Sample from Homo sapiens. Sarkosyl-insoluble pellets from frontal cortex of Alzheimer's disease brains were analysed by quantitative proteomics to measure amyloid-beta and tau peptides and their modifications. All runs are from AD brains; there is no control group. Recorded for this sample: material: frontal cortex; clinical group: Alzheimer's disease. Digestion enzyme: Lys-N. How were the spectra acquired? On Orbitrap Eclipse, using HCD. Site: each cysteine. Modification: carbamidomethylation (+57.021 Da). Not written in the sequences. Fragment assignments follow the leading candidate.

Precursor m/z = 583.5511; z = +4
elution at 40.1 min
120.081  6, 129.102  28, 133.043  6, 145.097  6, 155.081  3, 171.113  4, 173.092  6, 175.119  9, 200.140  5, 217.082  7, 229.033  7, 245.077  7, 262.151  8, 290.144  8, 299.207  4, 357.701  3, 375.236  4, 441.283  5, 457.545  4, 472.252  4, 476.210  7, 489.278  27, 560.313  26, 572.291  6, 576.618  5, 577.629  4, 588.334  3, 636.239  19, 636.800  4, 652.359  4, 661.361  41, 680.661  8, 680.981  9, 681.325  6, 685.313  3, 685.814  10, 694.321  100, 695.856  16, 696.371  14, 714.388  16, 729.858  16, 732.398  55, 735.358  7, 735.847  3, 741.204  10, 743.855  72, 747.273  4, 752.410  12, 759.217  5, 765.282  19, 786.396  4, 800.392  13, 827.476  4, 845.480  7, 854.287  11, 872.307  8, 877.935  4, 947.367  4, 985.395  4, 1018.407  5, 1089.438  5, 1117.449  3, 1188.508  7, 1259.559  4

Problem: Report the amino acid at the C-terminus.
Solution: Arginine (R)

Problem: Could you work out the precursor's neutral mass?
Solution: 2330.175 Da; that is (m/z − 1.00728) times 4.

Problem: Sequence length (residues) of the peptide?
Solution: The peptide is 22 residues long.

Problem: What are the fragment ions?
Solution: y1 (175.119); y2 (262.151); y3 (375.236); y4 (489.278); y5 (560.313); y6 (661.361); y7 (732.398); y8 (845.480); b2 (200.140); b3 (299.207); b5 (441.283); b11 2+ (572.291); b12 2+ (636.800); b13 2+ (694.321); b14 2+ (743.855); b15 2+ (800.392); y4-NH3 (472.252); y7-H2O (714.388); y7-H2O 2+ (357.701); y8-H2O (827.476); b13-H2O 2+ (685.313); b13-NH3 2+ (685.814); b17-NH3 2+ (877.935); internal-AT-CO (145.097); internal-AT-H2O (155.081); internal-AV (171.113); internal-AT (173.092); internal-ED-CO (217.082); internal-ED (245.077); immonium C(cam) (133.043)

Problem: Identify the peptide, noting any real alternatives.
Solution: KAVAAGNSCRQEDVIATANLSR
Conf.: 99%

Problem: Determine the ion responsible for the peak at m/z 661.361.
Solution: The peak at m/z 661.361 is the ion y6, which here means the last 6 residues (TANLSR), charge 1+.

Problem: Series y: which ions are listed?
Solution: y1, y2, y3, y4, y5, y6, y7 and y8.